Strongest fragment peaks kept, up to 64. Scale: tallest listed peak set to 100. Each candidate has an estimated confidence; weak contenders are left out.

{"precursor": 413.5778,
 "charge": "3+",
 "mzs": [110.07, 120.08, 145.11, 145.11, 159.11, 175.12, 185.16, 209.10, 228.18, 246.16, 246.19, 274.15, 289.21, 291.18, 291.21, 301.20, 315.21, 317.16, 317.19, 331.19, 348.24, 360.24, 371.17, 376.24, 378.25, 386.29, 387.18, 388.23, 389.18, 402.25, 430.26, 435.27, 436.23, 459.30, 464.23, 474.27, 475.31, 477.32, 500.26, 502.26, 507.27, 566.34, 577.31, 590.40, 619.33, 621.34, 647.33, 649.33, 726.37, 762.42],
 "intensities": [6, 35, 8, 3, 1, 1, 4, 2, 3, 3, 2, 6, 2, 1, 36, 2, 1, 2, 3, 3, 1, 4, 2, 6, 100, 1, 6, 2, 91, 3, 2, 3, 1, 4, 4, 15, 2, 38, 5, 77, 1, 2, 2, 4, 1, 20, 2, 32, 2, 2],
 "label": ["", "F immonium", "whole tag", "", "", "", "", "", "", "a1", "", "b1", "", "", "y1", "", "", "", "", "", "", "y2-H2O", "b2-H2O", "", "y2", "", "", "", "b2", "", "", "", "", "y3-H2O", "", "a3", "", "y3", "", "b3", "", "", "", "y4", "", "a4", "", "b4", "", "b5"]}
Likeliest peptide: [iTRAQ4plex]-EDLFIVSK[iTRAQ4plex]
Confidence: 99%
Error: -3.7 ppm
Measured neutral mass: 1237.712 Da
Order not fixed by the main ion series: none

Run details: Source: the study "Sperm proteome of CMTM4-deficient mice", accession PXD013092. Sample from Mus musculus. Recorded for this sample: material: sperm; itraq mix: Cmtm4 knockout and wild type. Peptides were produced with trypsin as the protease. Acquisition instrument: Q Exactive.